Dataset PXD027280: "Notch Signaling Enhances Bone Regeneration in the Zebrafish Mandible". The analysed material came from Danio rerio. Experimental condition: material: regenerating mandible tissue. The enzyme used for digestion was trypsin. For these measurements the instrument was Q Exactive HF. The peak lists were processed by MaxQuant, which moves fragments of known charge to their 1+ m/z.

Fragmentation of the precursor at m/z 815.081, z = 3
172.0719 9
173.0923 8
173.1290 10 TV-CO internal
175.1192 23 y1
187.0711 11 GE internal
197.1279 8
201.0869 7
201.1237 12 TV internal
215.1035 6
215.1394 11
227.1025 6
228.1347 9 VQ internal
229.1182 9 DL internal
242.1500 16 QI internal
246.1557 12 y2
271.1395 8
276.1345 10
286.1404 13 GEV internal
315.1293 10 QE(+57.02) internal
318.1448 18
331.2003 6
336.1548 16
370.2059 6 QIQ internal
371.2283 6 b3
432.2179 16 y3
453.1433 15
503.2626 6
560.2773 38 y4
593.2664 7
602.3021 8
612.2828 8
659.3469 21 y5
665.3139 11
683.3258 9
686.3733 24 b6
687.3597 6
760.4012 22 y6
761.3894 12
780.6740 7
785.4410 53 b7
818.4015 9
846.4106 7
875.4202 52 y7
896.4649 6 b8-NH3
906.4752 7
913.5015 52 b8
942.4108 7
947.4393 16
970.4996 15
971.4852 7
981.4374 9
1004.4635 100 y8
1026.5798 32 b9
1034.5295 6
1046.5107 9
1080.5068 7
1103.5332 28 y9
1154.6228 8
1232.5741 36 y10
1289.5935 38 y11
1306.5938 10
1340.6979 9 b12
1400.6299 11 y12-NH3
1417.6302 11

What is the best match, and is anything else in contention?
1. KLESDLVQIQGEVEDTVQE(+57.02)AR - 90%

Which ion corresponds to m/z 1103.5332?
Ion y9 is the peak at m/z 1103.5332: the last 9 residues (VEDTVQEAR), charge 1+.

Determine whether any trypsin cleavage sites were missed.
1, C-terminal to K1.